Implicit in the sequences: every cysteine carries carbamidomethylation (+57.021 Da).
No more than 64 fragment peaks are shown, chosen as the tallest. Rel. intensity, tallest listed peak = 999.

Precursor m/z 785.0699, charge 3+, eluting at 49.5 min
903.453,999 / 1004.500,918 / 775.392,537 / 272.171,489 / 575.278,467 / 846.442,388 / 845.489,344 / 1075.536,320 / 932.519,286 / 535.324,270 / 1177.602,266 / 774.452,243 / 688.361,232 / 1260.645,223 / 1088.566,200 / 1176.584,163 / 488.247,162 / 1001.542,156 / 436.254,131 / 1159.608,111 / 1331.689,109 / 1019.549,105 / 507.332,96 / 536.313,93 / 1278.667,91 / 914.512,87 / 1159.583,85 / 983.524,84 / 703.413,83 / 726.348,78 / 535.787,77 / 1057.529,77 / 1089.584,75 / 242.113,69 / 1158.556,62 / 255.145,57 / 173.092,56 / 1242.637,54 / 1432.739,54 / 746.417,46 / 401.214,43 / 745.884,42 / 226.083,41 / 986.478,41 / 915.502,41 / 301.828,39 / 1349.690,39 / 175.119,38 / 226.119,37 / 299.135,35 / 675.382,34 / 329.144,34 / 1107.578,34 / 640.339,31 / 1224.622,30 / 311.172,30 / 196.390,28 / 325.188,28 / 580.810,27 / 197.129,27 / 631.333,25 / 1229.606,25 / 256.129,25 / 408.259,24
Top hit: VPAGPIPAAASSSATATGASISSEPR 98%
Mods: none
Chemical formula: C99H165N29O37
Error: -1.8 ppm
Neutral mass: 2352.188 Da
Order not fixed by the main ion series: V1-P2, A3-G4, P5-I6, P7-A8, S13-A14, G18-A19
Annotated peaks: internal AT (173.09), y1 (175.12), b2 (197.13), internal PAG (226.12), y2-NH3 (255.15), y2 (272.17), internal PAAA (311.17), b4 (325.19), y3 (401.21), internal PAGPI (436.25), y4 (488.25), a6 (507.33), b6 (535.32), y5 (575.28), y6 (688.36), b8 (703.41), b9 (774.45), y7 (775.39), b10 (845.49), y9 (903.45), b11-H2O (914.51), b11 (932.52), b12-H2O (1001.54), y10 (1004.50), b12 (1019.55), y11-H2O (1057.53), y11 (1075.54), b13-H2O (1088.57), b14-H2O (1159.61), y12 (1176.58), y13-H2O (1229.61), b15 (1278.67), b16-H2O (1331.69), b17-H2O (1432.74)

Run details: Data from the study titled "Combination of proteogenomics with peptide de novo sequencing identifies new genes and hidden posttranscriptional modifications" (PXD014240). The material is from Sordaria macrospora. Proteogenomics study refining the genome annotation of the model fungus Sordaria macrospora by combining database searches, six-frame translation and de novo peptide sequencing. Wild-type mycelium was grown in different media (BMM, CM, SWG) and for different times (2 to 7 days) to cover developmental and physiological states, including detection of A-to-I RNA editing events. Recorded for this sample: strain: R19027 (wild type); genotype: wild type; genome: PRJNA391581; material: mycelium; time: 7 days; medium: BMM liquid medium; method: trypsin digestion, pH 8. Protease: trypsin.